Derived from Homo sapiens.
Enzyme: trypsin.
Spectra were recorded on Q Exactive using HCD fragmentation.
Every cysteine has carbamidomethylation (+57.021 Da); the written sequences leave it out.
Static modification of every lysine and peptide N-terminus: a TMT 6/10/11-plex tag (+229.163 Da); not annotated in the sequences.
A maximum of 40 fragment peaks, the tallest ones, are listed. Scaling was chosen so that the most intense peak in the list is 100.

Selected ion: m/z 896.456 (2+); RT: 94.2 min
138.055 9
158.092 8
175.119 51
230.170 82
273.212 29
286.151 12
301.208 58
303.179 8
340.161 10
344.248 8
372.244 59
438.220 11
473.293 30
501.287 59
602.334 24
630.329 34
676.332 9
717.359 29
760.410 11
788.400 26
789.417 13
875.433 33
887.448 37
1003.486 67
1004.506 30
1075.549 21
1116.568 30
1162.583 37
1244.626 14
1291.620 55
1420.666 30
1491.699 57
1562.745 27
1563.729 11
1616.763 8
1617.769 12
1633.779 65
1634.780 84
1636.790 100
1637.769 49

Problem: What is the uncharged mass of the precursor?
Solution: In daltons, 1790.897, from (m/z − 1.00728) × 2.

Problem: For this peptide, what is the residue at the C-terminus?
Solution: That is arginine (R).

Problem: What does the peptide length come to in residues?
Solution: Peptide length = 15 residues.

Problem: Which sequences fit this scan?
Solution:
#1 AAEESASQIQSSAQR | confident

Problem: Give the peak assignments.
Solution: 175.119 -> y1; 303.179 -> y2; 676.332 -> y6; 789.417 -> y7; 1004.506 -> y9; 1075.549 -> y10; 1162.583 -> y11; 1291.620 -> y12; 1420.666 -> y13; 1491.699 -> y14; 301.208 -> b1; 372.244 -> b2; 501.287 -> b3; 630.329 -> b4; 717.359 -> b5; 788.400 -> b6; 875.433 -> b7; 1003.486 -> b8; 1116.568 -> b9; 1244.626 -> b10; 1617.769 -> b14; 158.092 -> y1-NH3; 286.151 -> y2-NH3; 273.212 -> a1; 344.248 -> a2; 473.293 -> a3; 602.334 -> a4; 887.448 -> p-H2O^2; 230.170 -> cleaved tag

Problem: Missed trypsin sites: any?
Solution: It has none.

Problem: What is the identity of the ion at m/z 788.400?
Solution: m/z 788.400 represents b6, namely the first 6 residues (AAEESA), charge 1+.

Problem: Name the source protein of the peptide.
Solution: Laminin subunit beta-3 (LAMB3, Q13751), residues 855 to 869.

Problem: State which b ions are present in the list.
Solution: b1, b2, b3, b4, b5, b6, b7, b8, b9, b10 and b14.